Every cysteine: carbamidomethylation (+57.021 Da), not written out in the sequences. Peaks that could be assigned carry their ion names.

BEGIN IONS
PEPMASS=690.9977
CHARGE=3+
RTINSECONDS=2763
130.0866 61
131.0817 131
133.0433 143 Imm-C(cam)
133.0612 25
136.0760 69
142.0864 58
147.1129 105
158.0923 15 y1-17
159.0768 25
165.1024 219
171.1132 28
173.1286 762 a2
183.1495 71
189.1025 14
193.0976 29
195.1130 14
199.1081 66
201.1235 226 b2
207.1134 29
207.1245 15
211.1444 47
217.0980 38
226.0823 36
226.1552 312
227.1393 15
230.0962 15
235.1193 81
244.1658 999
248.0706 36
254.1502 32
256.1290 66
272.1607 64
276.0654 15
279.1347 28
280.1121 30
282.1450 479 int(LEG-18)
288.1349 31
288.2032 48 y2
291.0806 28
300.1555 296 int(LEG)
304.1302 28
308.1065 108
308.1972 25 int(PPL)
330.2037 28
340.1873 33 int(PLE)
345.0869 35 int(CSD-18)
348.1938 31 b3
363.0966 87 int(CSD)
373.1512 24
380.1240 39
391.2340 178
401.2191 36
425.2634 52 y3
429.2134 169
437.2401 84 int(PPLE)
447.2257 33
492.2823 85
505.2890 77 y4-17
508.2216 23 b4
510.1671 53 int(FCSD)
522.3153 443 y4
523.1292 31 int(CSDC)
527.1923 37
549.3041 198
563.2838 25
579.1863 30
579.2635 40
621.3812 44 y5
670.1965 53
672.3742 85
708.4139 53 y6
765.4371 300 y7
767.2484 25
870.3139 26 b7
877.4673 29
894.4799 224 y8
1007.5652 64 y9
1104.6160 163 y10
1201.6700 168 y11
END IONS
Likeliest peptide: SIFCSDCPPLEGSVPHLR, probability 0.99
Chemical formula: C89H139N25O28S2
Error: +2.4 ppm
Bonds covered: 13 of 17
From protein: Sushi, von Willebrand factor type A, EGF and pentraxin domain-containing protein 1 (SVEP1, F6Z058)
Protein positions: 1624-1641
Species: Equus caballus
Observed mass: 2069.971 Da
Stretches of unproven order: S1-I2, S5-C7, L17-R18

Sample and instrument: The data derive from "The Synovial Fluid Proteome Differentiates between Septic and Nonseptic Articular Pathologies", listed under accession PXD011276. The sample originates from Equus caballus. Conditions of this sample: material: synovial fluid; health: osteochondrosis; extract: ProteoMiner low-abundance protein enrichment, on-bead tryptic digest. Proteins were digested with trypsin. The peptides were measured on Q Exactive.